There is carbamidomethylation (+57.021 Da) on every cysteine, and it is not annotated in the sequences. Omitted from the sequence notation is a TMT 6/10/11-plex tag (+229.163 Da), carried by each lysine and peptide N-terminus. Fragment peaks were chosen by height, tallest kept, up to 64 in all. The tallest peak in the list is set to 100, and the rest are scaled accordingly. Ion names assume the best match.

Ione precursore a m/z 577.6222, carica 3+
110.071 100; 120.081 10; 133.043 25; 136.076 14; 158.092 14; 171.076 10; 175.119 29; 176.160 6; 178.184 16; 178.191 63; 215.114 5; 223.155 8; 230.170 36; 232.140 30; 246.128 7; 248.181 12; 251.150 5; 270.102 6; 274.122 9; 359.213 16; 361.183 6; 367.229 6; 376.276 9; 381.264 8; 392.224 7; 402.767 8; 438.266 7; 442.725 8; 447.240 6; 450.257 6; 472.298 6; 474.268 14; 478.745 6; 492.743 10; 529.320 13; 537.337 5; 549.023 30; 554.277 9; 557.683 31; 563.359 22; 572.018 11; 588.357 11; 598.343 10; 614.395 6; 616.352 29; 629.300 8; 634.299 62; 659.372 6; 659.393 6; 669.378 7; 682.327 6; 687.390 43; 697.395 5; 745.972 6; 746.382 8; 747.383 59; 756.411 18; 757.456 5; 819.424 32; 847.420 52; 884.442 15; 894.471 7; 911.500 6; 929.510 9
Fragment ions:
110.07	imm H
133.04	imm C(cam)
158.09	y1-NH3
175.12	y1
215.11	y2-NH3
223.16	int HL-CO
230.17	tag ion
232.14	y2
246.13	int LC-CO
251.15	int HL
274.12	int LC
359.21	b1
361.18	y3
442.73	y7^2
472.30	b2
474.27	y4
492.74	b7^2
529.32	b3
588.36	a4
598.34	b4-H2O
616.35	b4
629.30	b9^2
634.30	y5
659.39	a5
669.38	b5-H2O
687.39	b5
747.38	y6
819.42	a6
847.42	b6
884.44	y7
Matches:
- ELGSACHLCLEGR, probability 0.99
Modified residues: only the fixed ones
Calculated mass: 1729.8443 Da
Precursor mass error: +0.3 ppm
Intensity explained: 63%
Cleavages seen: 12 of 12
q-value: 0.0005
From protein: Pappalysin-1 (PAPPA, Q13219)
Precursor neutral mass: 1729.845 Da

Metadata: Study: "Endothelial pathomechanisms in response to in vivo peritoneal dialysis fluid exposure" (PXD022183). The material is from Homo sapiens. The digest was prepared with trypsin. The fragmentation method was HCD, and the measurements were made on Q Exactive.